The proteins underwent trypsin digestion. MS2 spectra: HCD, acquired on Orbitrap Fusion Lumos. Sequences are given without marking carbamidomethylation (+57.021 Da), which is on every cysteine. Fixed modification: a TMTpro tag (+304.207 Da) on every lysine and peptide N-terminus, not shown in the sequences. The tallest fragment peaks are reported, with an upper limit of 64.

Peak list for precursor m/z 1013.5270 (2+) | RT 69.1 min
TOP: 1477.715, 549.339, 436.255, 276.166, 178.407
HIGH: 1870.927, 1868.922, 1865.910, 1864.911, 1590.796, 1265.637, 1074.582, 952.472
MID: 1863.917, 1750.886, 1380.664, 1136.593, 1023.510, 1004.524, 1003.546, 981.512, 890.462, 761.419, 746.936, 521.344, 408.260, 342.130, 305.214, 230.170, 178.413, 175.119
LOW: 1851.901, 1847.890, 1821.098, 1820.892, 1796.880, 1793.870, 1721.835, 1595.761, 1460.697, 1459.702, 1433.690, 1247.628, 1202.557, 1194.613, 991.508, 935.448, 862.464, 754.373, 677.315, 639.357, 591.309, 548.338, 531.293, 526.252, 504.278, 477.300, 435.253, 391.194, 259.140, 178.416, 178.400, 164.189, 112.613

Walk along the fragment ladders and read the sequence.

Neutral precursor mass: 2025.039 Da, from m/z 1013.5270 at charge 2+.

y ions: C-terminus first, starting mass water plus a proton (19.018):
y1 175.119: +156.101 = R
y2 276.166: +101.047 = T
y3 391.194: +115.028 = D
y4 504.278: +113.084 = L/I
y5 591.309: +87.031 = S
y6 754.373: +163.064 = Y
y8 952.472: +198.099 = tentatively P + T, order unknown
y9 1023.510: +71.038 = A
y10 1136.593: +113.083 = L/I
y11 1265.637: +129.044 = E
y12 1380.664: +115.027 = D
y13 1477.715: +97.051 = P
y14 1590.796: +113.081 = L/I
Whole peptide (MH+) minus the last y ion: 435.25 = M with the terminal +304.21

b series, N-terminal residue first, counted from a proton (1.007):
b1 436.255: +435.248 = M with the terminal +304.21
b2 549.339: +113.084 = L/I
b4 761.419: +212.080 = tentatively D + P, order unknown
b5 890.462: +129.043 = E
b6 1003.546: +113.084 = L/I
b7 1074.582: +71.036 = A
b? 1750.886: +676.304 = a gap that this step does not resolve
(MH+ - H2O) less the final b ion: 257.15 = tentatively R + T, order unknown

Together the steps give MLPDELA(198.099 Da)YSLDTR, with each open stretch written as its mass. Any L could be I.

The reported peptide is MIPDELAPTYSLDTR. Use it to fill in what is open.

- PT: calculated 198.100, observed 198.099
Peptide mass: 2025.041 Da (calculated).

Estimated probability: 99%
Matched peaks:
* 175.119 = y1 +R
* 276.166 = y2 +T
* 391.194 = y3 +D
* 504.278 = y4 +L
* 591.309 = y5 +S
* 754.373 = y6 +Y
* 952.472 = y8 +PT
* 1023.510 = y9 +A
* 1136.593 = y10 +L
* 1265.637 = y11 +E
* 1380.664 = y12 +D
* 1477.715 = y13 +P
* 1590.796 = y14 +I
* 436.255 = b1 +M
* 549.339 = b2 +I
* 761.419 = b4 +PD
* 890.462 = b5 +E
* 1003.546 = b6 +L
* 1074.582 = b7 +A
* 1750.886 = b13
* 259.140 = y2-NH3
* 935.448 = y8-NH3
* 1247.628 = y11-H2O
* 1459.702 = y13-H2O
* 1460.697 = y13-NH3
* 408.260 = a1
* 521.344 = a2
* 862.464 = a5
* 1004.524 = p-H2O(2+)
* 342.130 = internal-PDE
* 526.252 = internal-PDELA
* 677.315 = internal-PTYSLD
* 305.214 = tag ion